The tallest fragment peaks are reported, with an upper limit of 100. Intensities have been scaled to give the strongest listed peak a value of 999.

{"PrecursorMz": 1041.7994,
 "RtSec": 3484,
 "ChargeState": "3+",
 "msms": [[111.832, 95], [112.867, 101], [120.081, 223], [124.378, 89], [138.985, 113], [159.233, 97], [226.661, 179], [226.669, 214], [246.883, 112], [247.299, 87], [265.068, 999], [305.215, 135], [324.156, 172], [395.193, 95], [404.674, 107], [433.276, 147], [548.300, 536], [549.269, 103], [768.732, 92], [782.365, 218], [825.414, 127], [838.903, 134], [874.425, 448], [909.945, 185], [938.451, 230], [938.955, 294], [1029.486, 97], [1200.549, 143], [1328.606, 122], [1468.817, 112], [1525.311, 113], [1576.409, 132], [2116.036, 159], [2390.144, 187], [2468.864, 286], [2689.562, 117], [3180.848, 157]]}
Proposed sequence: (+304.21)-QDPGTDRTEDSGLAAGPPEAAGENFAPC(+45.99)
Reliability: 0.90
Calculated mass: 3122.3882 Da; Explained intensity: 55%; Cleavages seen: 8 of 27; From protein: FLYWCH family member 2 (FLYWCH2, Q96CP2); Measured neutral mass: 3122.376 Da; Peptide ends: one end was not made by the enzyme
Identified fragments:
* 265.068 = y2
* 433.276 = b1
* 548.300 = b2
* 782.365 = b12^2
* 838.903 = b13^2
* 874.425 = b14^2
* 909.945 = b15^2
* 938.451 = b16^2
* 324.156 = internal-PPE
* 395.193 = internal-PPEA
* 120.081 = immonium F
* 305.215 = cleaved tag
* 938.955 = b16^2 iso1

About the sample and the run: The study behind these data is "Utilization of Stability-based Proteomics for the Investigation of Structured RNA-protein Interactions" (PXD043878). Sample organism: Homo sapiens. Experimental condition: strain: LNCaP; material: nuclear lysate. Cleaved with trypsin. Acquired on Orbitrap Exploris 480 with HCD.